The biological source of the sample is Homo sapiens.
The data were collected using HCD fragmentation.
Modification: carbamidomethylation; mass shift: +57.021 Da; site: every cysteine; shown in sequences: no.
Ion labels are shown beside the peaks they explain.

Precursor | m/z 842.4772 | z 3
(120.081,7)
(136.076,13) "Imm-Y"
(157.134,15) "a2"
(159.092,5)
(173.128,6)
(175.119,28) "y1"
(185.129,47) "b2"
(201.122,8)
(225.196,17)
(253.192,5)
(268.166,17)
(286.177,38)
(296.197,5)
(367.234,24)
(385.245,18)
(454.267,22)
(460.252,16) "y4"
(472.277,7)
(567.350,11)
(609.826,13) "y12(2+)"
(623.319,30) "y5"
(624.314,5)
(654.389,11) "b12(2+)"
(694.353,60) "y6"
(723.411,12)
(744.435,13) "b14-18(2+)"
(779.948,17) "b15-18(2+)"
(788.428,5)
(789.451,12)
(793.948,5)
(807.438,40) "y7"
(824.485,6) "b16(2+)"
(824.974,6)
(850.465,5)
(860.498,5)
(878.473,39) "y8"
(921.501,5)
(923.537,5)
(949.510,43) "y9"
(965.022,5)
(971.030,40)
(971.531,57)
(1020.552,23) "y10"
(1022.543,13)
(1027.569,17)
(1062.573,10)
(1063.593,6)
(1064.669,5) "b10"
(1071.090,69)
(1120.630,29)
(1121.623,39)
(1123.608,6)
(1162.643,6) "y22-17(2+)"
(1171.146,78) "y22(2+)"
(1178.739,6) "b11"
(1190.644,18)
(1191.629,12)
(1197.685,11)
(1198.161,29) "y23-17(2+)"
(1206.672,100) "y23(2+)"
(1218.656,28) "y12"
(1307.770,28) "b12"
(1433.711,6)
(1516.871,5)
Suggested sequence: IAGLN[Deamidated]VLRIINEPTAAAIAYGLDR [75%]; IAGLNVLRIIN[Deamidated]EPTAAAIAYGLDR [25%]
Localization is not certain.
Observed mass: 2524.410 Da